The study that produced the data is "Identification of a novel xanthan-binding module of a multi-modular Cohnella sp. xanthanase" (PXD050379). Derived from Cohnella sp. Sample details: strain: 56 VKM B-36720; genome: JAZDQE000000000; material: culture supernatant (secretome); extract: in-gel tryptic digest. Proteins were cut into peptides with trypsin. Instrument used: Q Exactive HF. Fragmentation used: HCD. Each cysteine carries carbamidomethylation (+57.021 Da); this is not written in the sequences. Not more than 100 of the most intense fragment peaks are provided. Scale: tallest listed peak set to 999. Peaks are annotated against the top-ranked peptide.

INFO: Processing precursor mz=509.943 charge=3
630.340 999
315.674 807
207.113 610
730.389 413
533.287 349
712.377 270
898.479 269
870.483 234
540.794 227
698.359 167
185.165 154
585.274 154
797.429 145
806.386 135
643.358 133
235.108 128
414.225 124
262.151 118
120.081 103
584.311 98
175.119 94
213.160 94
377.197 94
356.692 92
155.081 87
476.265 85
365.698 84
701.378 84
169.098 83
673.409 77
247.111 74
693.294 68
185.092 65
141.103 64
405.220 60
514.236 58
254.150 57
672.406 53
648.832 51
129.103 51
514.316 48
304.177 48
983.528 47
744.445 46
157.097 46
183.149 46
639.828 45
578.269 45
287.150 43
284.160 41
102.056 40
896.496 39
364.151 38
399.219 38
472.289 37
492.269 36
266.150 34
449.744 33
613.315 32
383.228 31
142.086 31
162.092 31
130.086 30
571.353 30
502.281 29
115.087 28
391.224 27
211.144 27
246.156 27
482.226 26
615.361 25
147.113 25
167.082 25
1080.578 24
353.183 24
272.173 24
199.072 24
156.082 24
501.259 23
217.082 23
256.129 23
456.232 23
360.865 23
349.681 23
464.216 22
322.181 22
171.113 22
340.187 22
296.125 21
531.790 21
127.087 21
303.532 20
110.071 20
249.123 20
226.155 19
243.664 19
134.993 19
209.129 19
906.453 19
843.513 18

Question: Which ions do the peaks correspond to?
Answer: 175.119: y1+ +R | 246.156: y2+ +A | 377.197: y3+ +M | 476.265: y4+ +V | 533.287: y5+ +G | 630.340: y6+ +P | 315.674: y6++ | 701.378: y7+ +A | 304.177: b2+ +FR | 514.316: b4+ +PI | 643.358: b5+ +E | 322.181: b5++ | 730.389: b6+ +S | 365.698: b6++ | 414.225: b7++ +P | 898.479: b8+ +A | 449.744: b8++ | 613.315: y6-NH3+ | 287.150: b2-NH3+ | 712.377: b6-H2O+ | 356.692: b6-H2O++ | 405.220: b7-H2O++ | 615.361: a5+ | 870.483: a8+ | 127.087: int PG-CO | 129.103: int GV-CO | 141.103: int PA-CO | 155.081: int PG | 157.097: int GV | 167.082: int SP-H2O | 169.098: int PA | 183.149: int PI-CO | 185.092: int SP | 199.072: int ES-H2O | 211.144: int PI | 217.082: int ES | 254.150: int PGV | 256.129: int SPA | 266.150: int PAP | 340.187: int PIE | 353.183: int SPAP | 456.232: int PGVMA | 102.056: imm. E | 120.081: imm. F

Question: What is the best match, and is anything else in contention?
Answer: {"FRPIESPAPGVMAR": "99%"}